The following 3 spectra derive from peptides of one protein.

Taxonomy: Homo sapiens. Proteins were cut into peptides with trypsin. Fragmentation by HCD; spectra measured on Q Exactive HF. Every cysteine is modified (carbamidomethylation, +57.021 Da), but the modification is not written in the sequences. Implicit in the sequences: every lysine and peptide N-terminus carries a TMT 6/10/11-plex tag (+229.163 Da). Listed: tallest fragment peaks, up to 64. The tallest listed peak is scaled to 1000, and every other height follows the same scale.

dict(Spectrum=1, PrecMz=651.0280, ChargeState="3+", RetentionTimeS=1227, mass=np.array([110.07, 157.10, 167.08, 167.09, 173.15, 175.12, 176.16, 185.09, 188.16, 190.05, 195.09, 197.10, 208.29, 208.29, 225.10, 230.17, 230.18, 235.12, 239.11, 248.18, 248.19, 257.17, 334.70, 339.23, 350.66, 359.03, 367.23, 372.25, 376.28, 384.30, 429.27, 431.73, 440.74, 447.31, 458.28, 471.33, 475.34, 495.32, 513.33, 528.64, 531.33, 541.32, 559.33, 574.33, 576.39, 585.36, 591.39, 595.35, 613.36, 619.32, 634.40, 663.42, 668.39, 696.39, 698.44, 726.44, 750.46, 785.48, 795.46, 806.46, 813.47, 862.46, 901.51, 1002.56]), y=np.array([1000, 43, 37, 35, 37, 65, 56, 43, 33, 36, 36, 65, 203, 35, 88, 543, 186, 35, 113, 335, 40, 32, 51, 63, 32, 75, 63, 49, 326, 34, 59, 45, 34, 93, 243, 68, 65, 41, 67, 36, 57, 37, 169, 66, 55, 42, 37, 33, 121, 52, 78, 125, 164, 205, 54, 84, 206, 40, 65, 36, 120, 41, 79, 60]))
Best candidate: IDTHPSPSHSSTVK
Confidence in the match: 0.99
Assignments:
Imm-H 110.07
cleaved tag 230.17
y1 376.28
b2 458.28
y5 750.46
b4 696.39
b3 559.33
a4 668.39
y4 663.42
y2 475.34
a3 531.33
y3 576.39
b6-H2O++ 431.73
b6-H2O 862.46
b3-H2O 541.32
b6++ 440.74

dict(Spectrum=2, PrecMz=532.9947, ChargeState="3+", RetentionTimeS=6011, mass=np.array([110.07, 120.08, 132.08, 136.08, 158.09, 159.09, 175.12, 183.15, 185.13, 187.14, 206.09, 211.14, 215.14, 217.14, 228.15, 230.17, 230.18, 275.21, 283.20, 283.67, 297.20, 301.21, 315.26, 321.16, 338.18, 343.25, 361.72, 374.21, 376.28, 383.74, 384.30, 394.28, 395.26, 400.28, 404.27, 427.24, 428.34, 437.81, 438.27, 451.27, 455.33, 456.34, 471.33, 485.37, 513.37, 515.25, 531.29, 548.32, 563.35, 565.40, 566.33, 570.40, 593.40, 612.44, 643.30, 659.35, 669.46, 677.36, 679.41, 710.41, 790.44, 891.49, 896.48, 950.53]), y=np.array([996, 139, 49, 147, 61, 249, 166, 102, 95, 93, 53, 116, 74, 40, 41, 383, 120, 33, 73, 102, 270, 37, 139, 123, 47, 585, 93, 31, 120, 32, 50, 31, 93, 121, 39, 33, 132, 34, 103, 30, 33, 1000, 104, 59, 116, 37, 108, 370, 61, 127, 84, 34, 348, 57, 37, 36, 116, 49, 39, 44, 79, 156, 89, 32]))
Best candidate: LIHITIEPLYR
Confidence in the match: 0.99
Assignments:
b2 456.34
Imm-H 110.07
b1 343.25
cleaved tag 230.17
y4 548.32
b3 593.40
b3++ 297.20
y1 175.12
y7 891.49
Imm-Y 136.08
a1 315.26
a2 428.34
a3 565.40
y2-NH3 321.16
PL internal 211.14
y4-NH3 531.29
PL-CO internal 183.15
IT-CO internal 187.14
b5-H2O++ 395.26
y6 790.44
IT internal 215.14
y1-NH3 158.09
y5 677.36
y2 338.18
b5++ 404.27
y5-H2O 659.35
PLY internal 374.21
y3 451.27

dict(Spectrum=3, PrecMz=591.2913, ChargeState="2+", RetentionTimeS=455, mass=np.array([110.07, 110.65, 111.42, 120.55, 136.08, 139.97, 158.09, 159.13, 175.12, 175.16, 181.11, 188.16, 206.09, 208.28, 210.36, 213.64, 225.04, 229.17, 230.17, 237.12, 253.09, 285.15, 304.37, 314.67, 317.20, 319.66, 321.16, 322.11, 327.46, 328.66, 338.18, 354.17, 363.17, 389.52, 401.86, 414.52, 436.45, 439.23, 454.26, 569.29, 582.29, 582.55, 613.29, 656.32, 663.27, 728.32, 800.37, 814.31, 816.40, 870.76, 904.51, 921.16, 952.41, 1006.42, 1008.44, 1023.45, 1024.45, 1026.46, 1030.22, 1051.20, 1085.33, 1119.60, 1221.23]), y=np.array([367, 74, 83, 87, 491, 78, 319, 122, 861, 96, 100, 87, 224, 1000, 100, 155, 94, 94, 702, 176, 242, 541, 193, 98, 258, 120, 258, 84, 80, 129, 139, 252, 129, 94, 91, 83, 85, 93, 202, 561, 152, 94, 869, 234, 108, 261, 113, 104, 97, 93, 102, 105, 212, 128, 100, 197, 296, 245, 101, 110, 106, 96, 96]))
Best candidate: SHDSSTYR
Confidence in the match: 0.99
Assignments:
y5 613.29
y1 175.12
cleaved tag 230.17
b3 569.29
Imm-Y 136.08
Imm-H 110.07
y1-NH3 158.09
y6 728.32
b1 317.20
y2-NH3 321.16
HD internal 253.09
b4 656.32
b2 454.26
precursor-H2O++ 582.29
y2 338.18
b5-H2O++ 363.17
b4++ 328.66
b4-H2O++ 319.66
y3 439.23

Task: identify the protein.
THO complex subunit 2 (THOC2, Q8NI27).